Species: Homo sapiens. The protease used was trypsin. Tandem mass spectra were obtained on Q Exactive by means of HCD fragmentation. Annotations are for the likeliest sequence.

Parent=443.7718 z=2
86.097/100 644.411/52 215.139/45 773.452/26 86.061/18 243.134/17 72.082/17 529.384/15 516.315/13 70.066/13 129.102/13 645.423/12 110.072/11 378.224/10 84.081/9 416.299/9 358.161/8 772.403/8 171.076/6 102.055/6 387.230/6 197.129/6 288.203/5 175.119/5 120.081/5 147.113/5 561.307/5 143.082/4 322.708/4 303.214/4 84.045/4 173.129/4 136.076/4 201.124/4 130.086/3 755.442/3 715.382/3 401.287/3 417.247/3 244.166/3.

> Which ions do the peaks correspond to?
y1 +K (147.113), y2 +R (303.214), y3 +L (416.299), y4 +L (529.384), y5 +D (644.411), y5^2+ (322.708), y6 +E (773.452), y6^2+ (387.230), b2 +LE (243.134), b3 +D (358.161), y1-H2O (129.102), y1-NH3 (130.086), y6-H2O (755.442), y6-H2O^2+ (378.224), a2 (215.139), Imm-E-H2O (84.045), Imm-K-NH3 (84.081), Imm-L/I (86.097), Imm-E (102.055)

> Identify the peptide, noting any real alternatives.
- LEDLLRK (good)